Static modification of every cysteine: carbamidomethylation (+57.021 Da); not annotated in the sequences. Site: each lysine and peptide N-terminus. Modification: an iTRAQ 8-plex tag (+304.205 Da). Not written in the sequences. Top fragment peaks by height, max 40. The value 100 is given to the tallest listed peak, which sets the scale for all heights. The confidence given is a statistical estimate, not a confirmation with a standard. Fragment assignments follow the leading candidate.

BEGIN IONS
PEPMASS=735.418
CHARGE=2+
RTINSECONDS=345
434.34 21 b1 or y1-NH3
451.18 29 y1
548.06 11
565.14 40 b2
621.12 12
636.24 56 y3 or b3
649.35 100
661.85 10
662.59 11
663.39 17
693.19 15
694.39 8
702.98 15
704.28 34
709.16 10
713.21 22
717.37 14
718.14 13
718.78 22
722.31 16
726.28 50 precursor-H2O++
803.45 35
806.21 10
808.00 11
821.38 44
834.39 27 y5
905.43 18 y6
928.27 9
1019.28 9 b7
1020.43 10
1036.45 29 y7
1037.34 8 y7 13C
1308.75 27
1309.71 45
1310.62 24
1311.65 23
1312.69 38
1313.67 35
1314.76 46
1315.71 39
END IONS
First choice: EMATPANK - almost certain, 98%
PTMs: only the fixed ones
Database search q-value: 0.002
Protein: Ubiquitin-conjugating enzyme variant MMS2 (MMS2, P53152)
Protein positions: 119-126
Protein's organism: Saccharomyces cerevisiae
Observed mass: 1468.821 Da
Order not shown by the fragments: T4-N7

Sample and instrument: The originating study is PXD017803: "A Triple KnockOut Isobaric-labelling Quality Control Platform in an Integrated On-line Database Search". Material from Saccharomyces cerevisiae was analysed. Proteolytic enzyme: trypsin. Method used for fragmentation: CID. Fragment tolerance: 0.5 m/z.